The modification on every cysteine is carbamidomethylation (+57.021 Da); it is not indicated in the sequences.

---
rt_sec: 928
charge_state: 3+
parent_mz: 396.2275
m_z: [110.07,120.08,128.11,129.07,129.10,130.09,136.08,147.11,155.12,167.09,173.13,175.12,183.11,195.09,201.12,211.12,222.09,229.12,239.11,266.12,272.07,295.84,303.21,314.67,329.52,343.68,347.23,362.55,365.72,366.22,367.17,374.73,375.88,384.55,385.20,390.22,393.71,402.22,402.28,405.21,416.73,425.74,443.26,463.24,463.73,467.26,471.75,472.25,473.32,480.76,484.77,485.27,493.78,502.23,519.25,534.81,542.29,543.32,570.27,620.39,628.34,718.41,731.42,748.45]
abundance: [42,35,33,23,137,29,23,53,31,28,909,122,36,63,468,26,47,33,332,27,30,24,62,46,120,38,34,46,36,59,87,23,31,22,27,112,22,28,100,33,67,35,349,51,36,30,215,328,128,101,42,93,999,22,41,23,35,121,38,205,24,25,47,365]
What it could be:
#1 TVTHQFAVKR	99%
Modifications: none
Molecular formula: C53H87N17O14
Calculated mass: 1185.6618 Da
Precursor mass error: -1.0 ppm
Residues whose order the peaks leave open: none
Peak labels:
  110.07 H immonium
  120.08 F immonium
  173.13 a2
  175.12 y1
  183.11 b2-18
  201.12 b2
  211.12 TH-28 internal
  239.11 TH internal
  266.12 HQ internal
  295.84 y7^3+
  303.21 y2
  329.52 y8^3+
  362.55 y9^3+
  366.22 y6-17^2+
  367.17 THQ internal
  374.73 y6^2+
  390.22 prec-18^3+
  402.28 y3
  443.26 y7^2+
  473.32 y4
  484.77 y8-18^2+
  485.27 y8-17^2+
  493.78 y8^2+
  534.81 y9-17^2+
  543.32 y9^2+
  620.39 y5
  731.42 y6-17
  748.45 y6

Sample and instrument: Conditions of this sample: run type: standard. MS/MS fragmentation: HCD. The peptides are synthetic standards.